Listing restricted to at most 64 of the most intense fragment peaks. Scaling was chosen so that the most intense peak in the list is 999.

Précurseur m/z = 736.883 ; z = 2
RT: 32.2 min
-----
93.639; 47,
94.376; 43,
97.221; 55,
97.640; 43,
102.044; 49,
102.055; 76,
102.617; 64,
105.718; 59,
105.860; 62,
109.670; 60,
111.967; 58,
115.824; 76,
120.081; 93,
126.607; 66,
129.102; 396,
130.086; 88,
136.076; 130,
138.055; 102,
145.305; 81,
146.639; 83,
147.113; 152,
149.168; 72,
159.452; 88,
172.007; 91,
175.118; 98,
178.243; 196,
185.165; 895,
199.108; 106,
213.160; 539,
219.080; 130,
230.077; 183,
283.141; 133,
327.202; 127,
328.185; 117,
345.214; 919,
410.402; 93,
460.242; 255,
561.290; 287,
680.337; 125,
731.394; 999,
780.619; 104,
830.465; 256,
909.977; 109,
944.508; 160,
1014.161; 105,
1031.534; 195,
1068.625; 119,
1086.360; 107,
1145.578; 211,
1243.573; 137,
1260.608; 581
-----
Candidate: VLDNSNVGITDPTK
Probability correct: 99%
Formula: C62H105N17O24
Intensity explained: 70%
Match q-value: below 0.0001
Identified fragments:
ion	m/z
y1	147.113
y3	345.214
y4	460.242
y5	561.290
y7	731.394
y8	830.465
y9	944.508
y10	1031.534
y11	1145.578
y12	1260.608
b2	213.160
b3	328.185
y1-18	129.102
y1-17	130.086
y3-18	327.202
y12-17	1243.573
a2	185.165
internal-PT	199.108
internal-DN	230.077

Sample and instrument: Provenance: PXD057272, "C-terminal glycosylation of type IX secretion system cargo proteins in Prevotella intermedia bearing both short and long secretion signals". Origin (species): Prevotella intermedia ATCC 25611 = DSM 20706. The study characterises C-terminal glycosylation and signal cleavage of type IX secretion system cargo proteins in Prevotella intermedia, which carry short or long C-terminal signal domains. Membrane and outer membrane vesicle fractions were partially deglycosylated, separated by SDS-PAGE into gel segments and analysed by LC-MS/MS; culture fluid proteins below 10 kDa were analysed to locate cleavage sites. Digestion: trypsin. What were the spectra measured on? Orbitrap Fusion Lumos.